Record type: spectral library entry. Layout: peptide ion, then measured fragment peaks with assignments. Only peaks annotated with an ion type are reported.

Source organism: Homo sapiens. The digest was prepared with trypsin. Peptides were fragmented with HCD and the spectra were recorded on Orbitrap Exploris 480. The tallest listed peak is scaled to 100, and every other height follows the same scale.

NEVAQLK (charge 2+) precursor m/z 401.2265
129.102 79 y1-H2O
130.086 37 y1-NH3
147.112 70 y1
216.097 51 a2
226.082 15 b2-H2O
244.093 25 b2
260.196 51 y2
299.171 25 internal-VAQ
313.186 6 internal-AQL
370.243 9 y3-H2O
371.228 29 y3-NH3
388.256 12 y3
459.291 100 y4
524.250 9 b5-H2O
558.359 46 y5
687.404 7 y6
Posterior probability: 0.99

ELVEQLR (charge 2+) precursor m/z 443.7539
158.092 6 y1-NH3
175.118 47 y1
201.121 9 internal-VE-CO
215.138 72 a2
225.123 10 b2-H2O
229.118 10 internal-VE
240.096 5 internal-EQ-H2O
243.133 15 b2
258.107 4 internal-EQ
271.177 7 y2-NH3
288.202 19 y2
324.194 3 b3-H2O
357.176 4 internal-VEQ
398.251 3 y3-H2O
399.235 8 y3-NH3
416.260 43 y3
527.293 17 y4-H2O
545.302 100 y4
644.370 85 y5
757.460 3 y6
Posterior probability: 0.99

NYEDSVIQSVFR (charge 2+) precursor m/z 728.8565
120.081 11 immonium F
136.075 50 immonium Y
175.119 18 y1
187.108 2 internal-SV
242.149 5 internal-IQ
245.075 3 internal-ED
250.118 100 a2
261.086 12 b2-NH3
265.117 6 internal-YE-CO
278.113 27 b2
293.113 6 internal-YE
305.163 4 y2-NH3
314.097 5 internal-EDS-H2O
322.189 12 y2
332.106 2 internal-EDS
389.144 2 b3-H2O
390.131 7 b3-NH3
407.154 16 b3
421.253 5 y3
505.151 3 b4-NH3
508.286 19 y4
522.178 2 b4
591.201 4 b5-H2O
592.190 3 b5-NH3
609.217 2 b5
619.320 5 y5-NH3
636.344 34 y5
690.266 2 b6-H2O
749.428 60 y6
848.497 17 y7
918.506 2 y8-NH3
935.527 37 y8
1032.540 4 y9-H2O
1050.554 51 y9
1161.589 9 y10-H2O
1179.596 68 y10
Posterior probability: 0.99

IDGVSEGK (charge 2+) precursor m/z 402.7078
129.102 100 y1-H2O
130.086 47 y1-NH3
147.112 89 y1
201.122 41 a2
204.133 44 y2
229.118 20 b2
258.143 81 a3
315.166 14 y3-H2O
333.180 21 y3
420.209 40 y4
519.271 12 y5
576.297 32 y6
691.325 96 y7
Posterior probability: 0.99

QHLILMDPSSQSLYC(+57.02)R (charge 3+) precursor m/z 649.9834
136.075 31 immonium Y
157.096 18 internal-PS-CO
175.118 20 y1
185.093 24 internal-PS
216.097 29 internal-SQ
249.098 29 b2-NH3
266.122 23 b2
300.117 18 internal-DPS
335.145 33 y2
362.183 35 b3-NH3
379.208 62 b3
474.286 20 b4-H2O
475.260 33 b4-NH3
492.285 19 b4
498.213 77 y3
588.349 30 b5-NH3
605.377 26 b5
611.294 50 y4
698.328 100 y5
826.384 20 y6
833.422 28 b7-H2O
834.427 35 b7-NH3
851.437 31 b7
913.426 76 y7
1000.438 23 y8
Posterior probability: 0.99

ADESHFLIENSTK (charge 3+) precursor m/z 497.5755
120.081 76 immonium F
129.102 100 y1-H2O
130.086 30 y1-NH3
147.112 76 y1
159.076 54 a2
159.092 30 y3-H2O(2+)
171.076 16 internal-ST-H2O
187.071 41 b2
189.086 17 internal-ST
217.083 22 internal-ES
225.097 32 internal-SH
245.077 15 internal-DE
248.159 23 y2
285.133 24 internal-HF
335.191 32 y3
336.129 18 internal-ESH-H2O
354.139 13 internal-ESH
449.232 37 y4
469.166 23 internal-DESH
578.279 60 y5
691.360 51 y6
786.426 15 y7-H2O
804.443 62 y7
951.520 58 y8
Posterior probability: 0.99